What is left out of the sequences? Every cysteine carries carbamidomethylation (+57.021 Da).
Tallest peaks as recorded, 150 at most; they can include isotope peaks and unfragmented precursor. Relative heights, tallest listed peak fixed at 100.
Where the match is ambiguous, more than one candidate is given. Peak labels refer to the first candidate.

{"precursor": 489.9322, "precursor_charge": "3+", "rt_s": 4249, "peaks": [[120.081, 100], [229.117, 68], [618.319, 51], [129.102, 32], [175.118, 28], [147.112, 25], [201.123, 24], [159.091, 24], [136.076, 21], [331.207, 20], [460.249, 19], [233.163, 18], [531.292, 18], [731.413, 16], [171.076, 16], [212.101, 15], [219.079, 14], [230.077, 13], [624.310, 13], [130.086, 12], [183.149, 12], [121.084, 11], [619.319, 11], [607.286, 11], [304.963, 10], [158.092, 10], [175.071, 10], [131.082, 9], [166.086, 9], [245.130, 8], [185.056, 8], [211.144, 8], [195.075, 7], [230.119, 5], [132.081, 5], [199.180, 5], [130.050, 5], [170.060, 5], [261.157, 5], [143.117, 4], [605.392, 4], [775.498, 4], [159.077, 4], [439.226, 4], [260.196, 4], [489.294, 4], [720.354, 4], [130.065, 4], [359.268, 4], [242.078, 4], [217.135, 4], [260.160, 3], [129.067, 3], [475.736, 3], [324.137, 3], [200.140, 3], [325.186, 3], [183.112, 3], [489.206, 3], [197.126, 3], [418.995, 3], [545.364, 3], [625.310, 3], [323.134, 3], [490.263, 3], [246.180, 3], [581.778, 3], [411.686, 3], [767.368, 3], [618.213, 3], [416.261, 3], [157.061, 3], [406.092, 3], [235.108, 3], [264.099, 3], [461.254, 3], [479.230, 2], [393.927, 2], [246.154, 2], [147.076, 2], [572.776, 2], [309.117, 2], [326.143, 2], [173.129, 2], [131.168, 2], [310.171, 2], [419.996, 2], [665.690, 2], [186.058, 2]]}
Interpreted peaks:
- 158.092: y_1-NH3
- 175.118: y_1
- 195.075: b_2-NH3
- 212.101: b_2
- 309.117: b_3-NH3
- 325.186: int(PNL)
- 326.143: b_3
- 331.207: y_3
- 439.226: b_4
- 460.249: y_4
- 461.254: y_4 isotope
- 531.292: y_5
- 607.286: b_6-NH3
- 618.319: y_6
- 619.319: y_6 isotope
- 624.310: b_6
- 625.310: b_6 isotope
- 720.354: b_7-NH3
- 731.413: y_7
Best candidate: NPNLQGLLSAEGVR 0.99
Error: -6.4 ppm
Share of listed intensity explained: 28%
Bond coverage: 10 of 13
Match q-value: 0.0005
Protein: Protein misato homolog 1 (Msto1, Q2YDW2)
Protein positions: 112-125
Organism: Mus musculus
Residues the ladder does not order: N1-P2, Q5-G6, G12-V13

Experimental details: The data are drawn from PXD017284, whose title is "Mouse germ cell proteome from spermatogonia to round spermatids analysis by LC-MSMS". The sample is from Mus musculus. Sample details: material: male germ cells; fraction: fraction 3. The proteins had been digested by trypsin. Measured on Q Exactive HF (HCD).